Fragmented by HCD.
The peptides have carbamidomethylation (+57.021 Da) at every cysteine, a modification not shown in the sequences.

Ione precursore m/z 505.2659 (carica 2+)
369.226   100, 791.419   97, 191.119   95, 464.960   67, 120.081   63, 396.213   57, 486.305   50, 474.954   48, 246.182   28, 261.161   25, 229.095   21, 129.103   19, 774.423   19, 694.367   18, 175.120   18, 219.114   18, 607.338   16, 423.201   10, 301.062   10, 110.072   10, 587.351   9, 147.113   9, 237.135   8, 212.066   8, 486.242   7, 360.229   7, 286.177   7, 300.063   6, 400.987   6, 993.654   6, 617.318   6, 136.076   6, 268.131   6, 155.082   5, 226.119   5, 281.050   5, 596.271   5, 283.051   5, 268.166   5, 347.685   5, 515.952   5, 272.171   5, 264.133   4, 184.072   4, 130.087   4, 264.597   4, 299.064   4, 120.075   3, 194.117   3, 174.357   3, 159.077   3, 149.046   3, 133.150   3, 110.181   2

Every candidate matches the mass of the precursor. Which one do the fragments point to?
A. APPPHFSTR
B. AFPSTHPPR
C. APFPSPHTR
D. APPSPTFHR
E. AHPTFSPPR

B
Compare the matched b and y ions: 1 for A, 9 for B, 3 for C, 1 for D and 3 for E.

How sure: high, 99%
Ions assigned: 175.120 y1, 272.171 y2, 369.226 y3, 607.338 y5, 694.367 y6, 347.685 y6²⁺, 791.419 y7, 396.213 y7²⁺, 219.114 b2, 191.119 a2, 423.201 int PSTH, 110.072 immonium H, 120.081 immonium F